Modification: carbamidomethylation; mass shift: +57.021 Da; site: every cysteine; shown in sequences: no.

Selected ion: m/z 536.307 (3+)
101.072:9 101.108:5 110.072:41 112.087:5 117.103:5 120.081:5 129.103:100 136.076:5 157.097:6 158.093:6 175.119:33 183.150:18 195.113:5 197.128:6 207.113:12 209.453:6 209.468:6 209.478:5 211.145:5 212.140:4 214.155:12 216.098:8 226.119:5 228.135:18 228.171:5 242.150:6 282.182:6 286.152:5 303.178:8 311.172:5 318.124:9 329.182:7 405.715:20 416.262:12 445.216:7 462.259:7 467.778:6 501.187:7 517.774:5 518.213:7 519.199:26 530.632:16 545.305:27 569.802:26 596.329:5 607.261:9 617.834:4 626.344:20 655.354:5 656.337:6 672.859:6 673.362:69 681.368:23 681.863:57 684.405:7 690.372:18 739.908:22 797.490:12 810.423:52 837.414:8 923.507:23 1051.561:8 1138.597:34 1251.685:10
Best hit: KVQISQLHQEIQR
Estimated confidence: 99%
Other contenders: nothing close
Modifications: none
Monoisotopic mass: 1605.8951 Da
Share of listed intensity explained: 71%
Measured neutral mass: 1605.899 Da
Residues the ladder does not order: none
Fragment annotation:
673.362  y(5)
681.863  y(11)-NH3++
810.423  y(6)
110.072  imm(H)
1138.597  y(9)
175.119  y(1)
545.305  y(4)
569.802  y(9)++
681.368  y(11)-H2O++
923.507  y(7)
739.908  y(12)++
626.344  y(10)++
405.715  y(6)++
690.372  y(11)++
228.135  VQ internal
530.632  precursor-NH3+++
416.262  y(3)
214.155  QI-CO internal
797.490  b(7)
1251.685  y(10)
101.072  imm(Q)
303.178  y(2)
216.098  SQ internal
1051.561  y(8)
684.405  b(6)
462.259  y(7)++
329.182  QIS internal
656.337  y(5)-NH3
242.150  QI internal
158.093  y(1)-NH3
467.778  b(8)++
112.087  imm(R-NH3)
101.108  a(1)
228.171  b(2)
286.152  y(2)-NH3
517.774  y(8)-NH3++
596.329  b(10)++
311.172  QIS-H2O internal
655.354  y(5)-H2O
211.145  b(2)-NH3
617.834  y(10)-NH3++

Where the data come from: Sample organism: Homo sapiens. Experimental condition: material: stimulated saliva; extract: LysC and trypsin digest; method: nano-LC C18 reversed phase, Q Exactive HF, top12 DDA HCD. How were the ions fragmented? By HCD.